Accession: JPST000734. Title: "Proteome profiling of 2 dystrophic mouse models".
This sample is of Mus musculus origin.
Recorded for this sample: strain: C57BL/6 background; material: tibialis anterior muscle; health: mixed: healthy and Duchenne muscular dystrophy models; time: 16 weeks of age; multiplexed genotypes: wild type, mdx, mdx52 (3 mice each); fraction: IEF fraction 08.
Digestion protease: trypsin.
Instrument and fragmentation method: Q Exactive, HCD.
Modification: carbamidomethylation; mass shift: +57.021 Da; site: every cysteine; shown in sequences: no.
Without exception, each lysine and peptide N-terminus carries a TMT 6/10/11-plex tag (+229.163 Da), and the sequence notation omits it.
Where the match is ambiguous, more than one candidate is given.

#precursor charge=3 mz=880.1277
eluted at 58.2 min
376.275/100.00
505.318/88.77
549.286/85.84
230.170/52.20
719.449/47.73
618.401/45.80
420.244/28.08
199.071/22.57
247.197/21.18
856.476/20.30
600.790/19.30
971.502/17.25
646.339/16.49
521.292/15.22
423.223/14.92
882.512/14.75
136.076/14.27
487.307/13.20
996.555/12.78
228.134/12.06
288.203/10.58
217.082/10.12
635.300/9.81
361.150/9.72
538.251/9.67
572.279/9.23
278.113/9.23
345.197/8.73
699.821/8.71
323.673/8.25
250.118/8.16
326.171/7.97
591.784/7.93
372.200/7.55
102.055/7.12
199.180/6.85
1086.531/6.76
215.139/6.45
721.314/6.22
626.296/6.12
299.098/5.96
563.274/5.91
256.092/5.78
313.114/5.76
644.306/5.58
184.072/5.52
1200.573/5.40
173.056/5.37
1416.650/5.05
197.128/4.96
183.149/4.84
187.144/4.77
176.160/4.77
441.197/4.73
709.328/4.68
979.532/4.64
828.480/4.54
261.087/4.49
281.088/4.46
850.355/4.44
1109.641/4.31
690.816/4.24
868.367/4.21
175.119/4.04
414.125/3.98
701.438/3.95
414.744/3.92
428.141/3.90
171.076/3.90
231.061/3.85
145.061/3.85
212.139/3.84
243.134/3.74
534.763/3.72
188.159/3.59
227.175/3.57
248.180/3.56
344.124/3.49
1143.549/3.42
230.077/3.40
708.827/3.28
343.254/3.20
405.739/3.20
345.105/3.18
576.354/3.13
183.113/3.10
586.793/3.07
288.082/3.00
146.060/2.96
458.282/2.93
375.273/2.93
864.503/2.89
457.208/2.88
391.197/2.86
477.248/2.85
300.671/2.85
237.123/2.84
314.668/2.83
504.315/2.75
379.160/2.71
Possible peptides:
1. W[Trp->Kynurenin]EPPLDDGGSEIINYTLEK [0.90]
PTMs: oxidation to kynurenine on W1
Molecular formula: C113[13C]8H186N24[15N]2O39
Calculated monoisotopic mass: 2637.3580 Da
Error: +1.3 ppm
Matched intensity: 74%
Cleavages seen: 16 of 18
Observed mass: 2637.361 Da
Order not fixed by the main ion series: P4-L5, S10-E11
Fragment matches:
| m/z | ion |
|---|---|
| 102.055 | E immonium |
| 136.076 | Y immonium |
| 145.061 | GS internal |
| 173.056 | DG internal |
| 187.144 | TL-CO internal |
| 197.128 | TL-H2O internal |
| 199.071 | SE-H2O internal |
| 199.180 | II-CO internal |
| 215.139 | TL internal |
| 217.082 | SE internal |
| 227.175 | II internal |
| 228.134 | IN internal |
| 230.077 | DGG internal |
| 230.170 | whole tag |
| 231.061 | DD internal |
| 243.134 | EI internal |
| 250.118 | NY-CO internal |
| 278.113 | NY internal |
| 288.082 | DDG internal |
| 326.171 | PLD internal |
| 345.105 | DDGG internal |
| 361.150 | NYT-H2O internal |
| 376.275 | y1 |
| 379.160 | NYT internal |
| 391.197 | INY internal |
| 420.244 | b1 |
| 423.223 | PPLD internal |
| 441.197 | PLDD internal |
| 487.307 | y2-H2O |
| 505.318 | y2 |
| 521.292 | a2 |
| 538.251 | PPLDD internal |
| 549.286 | b2 |
| 618.401 | y3 |
| 646.339 | b3 |
| 701.438 | y4-H2O |
| 719.449 | y4 |
| 828.480 | a5 |
| 856.476 | b5 |
| 864.503 | y5-H2O |
| 882.512 | y5 |
| 971.502 | b6 |
| 979.532 | y6-NH3 |
| 996.555 | y6 |
| 1086.531 | b7 |
| 1109.641 | y7 |
| 1143.549 | b8 |
| 1200.573 | b9 |
| 1416.650 | b11 |